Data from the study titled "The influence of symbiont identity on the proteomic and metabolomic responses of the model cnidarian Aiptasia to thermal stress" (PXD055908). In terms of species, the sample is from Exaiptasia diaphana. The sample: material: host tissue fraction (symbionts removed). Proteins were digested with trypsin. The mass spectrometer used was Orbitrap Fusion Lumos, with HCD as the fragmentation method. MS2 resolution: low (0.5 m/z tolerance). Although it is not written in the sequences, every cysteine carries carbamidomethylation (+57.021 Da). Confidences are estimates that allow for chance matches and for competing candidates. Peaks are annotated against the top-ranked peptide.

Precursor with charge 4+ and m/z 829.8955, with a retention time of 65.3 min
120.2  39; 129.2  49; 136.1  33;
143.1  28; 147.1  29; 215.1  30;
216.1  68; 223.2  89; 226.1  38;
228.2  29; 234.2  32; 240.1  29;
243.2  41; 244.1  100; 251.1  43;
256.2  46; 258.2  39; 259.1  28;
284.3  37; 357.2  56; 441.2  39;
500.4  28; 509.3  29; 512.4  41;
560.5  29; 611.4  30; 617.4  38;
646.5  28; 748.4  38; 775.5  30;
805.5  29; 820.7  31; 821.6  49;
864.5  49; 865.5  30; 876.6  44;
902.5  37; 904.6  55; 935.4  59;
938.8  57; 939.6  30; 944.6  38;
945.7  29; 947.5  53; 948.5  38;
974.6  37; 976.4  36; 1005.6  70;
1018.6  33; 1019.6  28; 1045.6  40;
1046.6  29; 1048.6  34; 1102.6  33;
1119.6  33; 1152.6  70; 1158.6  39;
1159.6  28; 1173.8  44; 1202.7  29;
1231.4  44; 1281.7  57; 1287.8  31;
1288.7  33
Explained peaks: 147.1 y1 +K | 617.4 y5 | 748.4 y6 +M | 876.6 y7 +Q | 947.5 y8 +A | 1018.6 y9 +A | 1119.6 y10 +T | 560.5 y10 2+ | 1173.8 y22 2+ | 1231.4 y23 2+ +D | 1287.8 y24 2+ +L | 244.1 b2 +NE | 357.2 b3 +L | 129.2 y1-H2O | 216.1 a2 | 948.5 y8 M+1
Sequence: NELEQELDDLNDRLDEAGGATAAQMDLNKK
Assignment confidence: fairly confident
Modifications: none
Elemental formula: C135H222N40O55S
Error: +0.1 ppm
Cleavages seen: 12 of 29
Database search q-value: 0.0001
Precursor neutral mass: 3315.553 Da
Residues the ladder does not order: N1-E2, E4-E6, D9-A20, D26-K29